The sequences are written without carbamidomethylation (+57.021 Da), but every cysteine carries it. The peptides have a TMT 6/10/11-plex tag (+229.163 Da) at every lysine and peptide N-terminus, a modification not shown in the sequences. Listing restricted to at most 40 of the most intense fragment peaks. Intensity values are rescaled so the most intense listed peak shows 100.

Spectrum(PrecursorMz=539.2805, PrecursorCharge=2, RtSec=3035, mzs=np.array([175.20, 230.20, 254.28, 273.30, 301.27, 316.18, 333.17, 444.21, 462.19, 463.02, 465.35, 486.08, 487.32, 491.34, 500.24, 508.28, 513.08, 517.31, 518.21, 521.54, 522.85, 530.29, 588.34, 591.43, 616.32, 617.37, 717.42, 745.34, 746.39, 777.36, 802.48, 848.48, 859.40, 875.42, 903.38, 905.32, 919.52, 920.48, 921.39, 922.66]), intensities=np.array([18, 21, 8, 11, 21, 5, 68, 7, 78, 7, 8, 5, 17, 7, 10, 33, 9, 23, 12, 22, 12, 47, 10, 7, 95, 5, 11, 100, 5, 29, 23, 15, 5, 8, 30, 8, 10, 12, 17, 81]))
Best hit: AWEEGTR (99%)
Calculated monoisotopic mass: 1076.5454 Da
Precursor mass error: +1.0 ppm
Bonds covered: 6 of 6
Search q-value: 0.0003
Residues whose order the peaks leave open: none
Ion assignments:
175.20	y(1)+
273.30	a(1)+
301.27	b(1)+
316.18	y(3)-NH3+
333.17	y(3)+
444.21	y(4)-H2O+
462.19	y(4)+
463.02	y(4)+ isotope
487.32	b(2)+
530.29	prec-H2O++
588.34	a(3)+
591.43	y(5)+
616.32	b(3)+
617.37	b(3)+ isotope
717.42	a(4)+
745.34	b(4)+
746.39	b(4)+ isotope
777.36	y(6)+
802.48	b(5)+
875.42	a(6)+
903.38	b(6)+

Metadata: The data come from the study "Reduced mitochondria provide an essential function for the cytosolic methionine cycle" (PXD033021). Sample species: Paratrimastix pyriformis. Conditions of this sample: material: cells; tmt channels: differential centrifugation subcellular fractions (LOPIT). Proteolytic enzyme: trypsin. Data were collected with CID fragmentation on Orbitrap Fusion. Fragment m/z values are accurate only to about 0.5.